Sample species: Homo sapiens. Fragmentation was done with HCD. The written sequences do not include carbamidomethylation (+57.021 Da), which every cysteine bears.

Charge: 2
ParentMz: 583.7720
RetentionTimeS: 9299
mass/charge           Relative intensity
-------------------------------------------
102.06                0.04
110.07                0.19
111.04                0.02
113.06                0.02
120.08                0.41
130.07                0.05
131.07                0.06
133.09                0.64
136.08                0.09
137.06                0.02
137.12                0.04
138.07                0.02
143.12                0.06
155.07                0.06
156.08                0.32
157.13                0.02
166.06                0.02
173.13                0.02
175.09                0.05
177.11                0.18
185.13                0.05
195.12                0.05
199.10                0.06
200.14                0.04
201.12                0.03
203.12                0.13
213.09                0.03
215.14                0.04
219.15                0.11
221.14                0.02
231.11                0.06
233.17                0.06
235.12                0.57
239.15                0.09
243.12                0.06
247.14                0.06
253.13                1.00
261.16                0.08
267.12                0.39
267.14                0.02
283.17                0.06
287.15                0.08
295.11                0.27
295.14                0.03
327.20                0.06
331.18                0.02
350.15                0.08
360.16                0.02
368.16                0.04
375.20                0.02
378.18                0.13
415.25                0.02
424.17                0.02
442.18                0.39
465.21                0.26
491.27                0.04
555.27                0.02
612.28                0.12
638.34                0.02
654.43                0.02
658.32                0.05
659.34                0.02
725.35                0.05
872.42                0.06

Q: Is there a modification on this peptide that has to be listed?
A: Yes: oxidation on M1.

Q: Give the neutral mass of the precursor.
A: M = (m/z − 1.00728) × 2 = 1165.529 Da.

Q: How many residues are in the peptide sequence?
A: The peptide is 9 residues long.

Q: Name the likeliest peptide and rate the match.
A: M(ox)FFLFPDPH
Match confidence: 99%

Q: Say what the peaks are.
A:
m/z 253.13: y2
m/z 235.12: y2-H2O
m/z 120.08: imm. F
m/z 442.18: b3
m/z 267.12: a2
m/z 156.08: y1
m/z 295.11: b2
m/z 465.21: y4
m/z 110.07: imm. H
m/z 378.18: b3-CH4SO
m/z 612.28: y5
m/z 350.15: y3-H2O
m/z 261.16: FL internal
m/z 231.11: b2-CH4SO
m/z 233.17: FL-CO internal
m/z 491.27: b4-CH4SO
m/z 368.16: y3
m/z 295.14: FF internal
m/z 213.09: PD internal
m/z 555.27: b4
m/z 138.07: y1-H2O
m/z 424.17: b3-H2O

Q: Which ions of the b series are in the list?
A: b2, b3 and b4.